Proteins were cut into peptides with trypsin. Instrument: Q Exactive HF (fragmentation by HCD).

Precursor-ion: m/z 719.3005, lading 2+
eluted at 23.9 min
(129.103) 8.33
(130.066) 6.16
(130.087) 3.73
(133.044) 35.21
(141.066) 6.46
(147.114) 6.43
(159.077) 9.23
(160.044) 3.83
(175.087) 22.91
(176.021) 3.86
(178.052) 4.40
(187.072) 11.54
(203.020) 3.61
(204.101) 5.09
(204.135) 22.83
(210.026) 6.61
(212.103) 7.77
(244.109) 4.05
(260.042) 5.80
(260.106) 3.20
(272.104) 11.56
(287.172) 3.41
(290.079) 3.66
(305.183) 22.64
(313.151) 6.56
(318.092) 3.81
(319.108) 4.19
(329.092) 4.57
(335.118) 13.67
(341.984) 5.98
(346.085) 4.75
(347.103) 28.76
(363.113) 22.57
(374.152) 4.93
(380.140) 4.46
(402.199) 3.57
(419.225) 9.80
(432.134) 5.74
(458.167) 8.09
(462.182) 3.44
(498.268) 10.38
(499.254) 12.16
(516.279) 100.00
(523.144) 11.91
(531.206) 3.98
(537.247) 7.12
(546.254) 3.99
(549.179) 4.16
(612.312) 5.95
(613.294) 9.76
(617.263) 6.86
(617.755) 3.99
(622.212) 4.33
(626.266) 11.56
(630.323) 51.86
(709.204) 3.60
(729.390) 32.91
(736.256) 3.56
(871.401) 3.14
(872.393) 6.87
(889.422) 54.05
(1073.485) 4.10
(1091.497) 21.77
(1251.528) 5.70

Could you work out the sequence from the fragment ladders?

For the precursor at m/z 719.3005 in charge state 2+, the neutral mass is 1436.586 Da.

y series, C-terminal residue first, counted from water plus a proton (19.018):
y1 147.114: +128.096 = K
y2 204.135: +57.021 = G
y3 305.183: +101.048 = T
y4 419.225: +114.042 = N
y5 516.279: +97.054 = P
y6 630.323: +114.044 = N
y7 729.390: +99.067 = V
y8 889.422: +160.032 = C(+57.02)
y? 1091.497: +202.075 = a gap, perhaps A + M, or D + S
y? 1251.528: +160.031 = C(+57.02)
From: last y ion; to: whole peptide (MH+); difference: 186.07 = a gap, perhaps W, or A + D, or E + G

b fragments, read from the N-terminus, starting with one proton (1.007):
b? 187.072: +186.065 = a gap, perhaps W, or A + D, or E + G
b? 347.103: +160.031 = C(+57.02)
b? 549.179: +202.076 = a gap, perhaps A + M, or D + S, or T + T
b? 709.204: +160.025 = C(+57.02)

Sequence with mass gaps: {186.065}C[Carbamidomethyl]{202.076}C[Carbamidomethyl]VNPNTGK.

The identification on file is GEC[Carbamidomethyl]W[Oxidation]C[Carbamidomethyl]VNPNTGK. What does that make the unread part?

GE accounts for the 186.065 gap (calc. 186.064).
W[Oxidation] accounts for the 202.076 gap (calc. 202.074).
Peptide mass: 1436.581 Da (calculated).

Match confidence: highly likely
Fragment annotation:
- y1-H2O, 129.103
- y1-NH3, 130.087
- C(cam) immonium, 133.044
- y1, 147.114
- a2, 159.077
- b2, 187.072
- y2, 204.135
- int NP, 212.103
- int C[Carbamidomethyl]V, 260.106
- y3-H2O, 287.172
- int EC[Carbamidomethyl], 290.079
- y3, 305.183
- int PNT, 313.151
- a3, 319.108
- b3-H2O, 329.092
- int C[Carbamidomethyl]W[Oxidation]-CO, 335.118
- b3, 347.103
- int C[Carbamidomethyl]W[Oxidation], 363.113
- int C[Carbamidomethyl]VN, 374.152
- y4-NH3, 402.199
- y4, 419.225
- int W[Oxidation]C[Carbamidomethyl]V, 462.182
- y5-H2O, 498.268
- y5-NH3, 499.254
- y5, 516.279
- int C[Carbamidomethyl]W[Oxidation]C[Carbamidomethyl], 523.144
- y9-H2O²⁺, 537.247
- y9²⁺, 546.254
- b4, 549.179
- y6-H2O, 612.312
- y6-NH3, 613.294
- y10-H2O²⁺, 617.263
- y10-NH3²⁺, 617.755
- int C[Carbamidomethyl]W[Oxidation]C[Carbamidomethyl]V, 622.212
- y10²⁺, 626.266
- y6, 630.323
- b5, 709.204
- y7, 729.390
- y8-NH3, 872.393
- y8, 889.422
- y9-H2O, 1073.485
- y9, 1091.497
- y10, 1251.528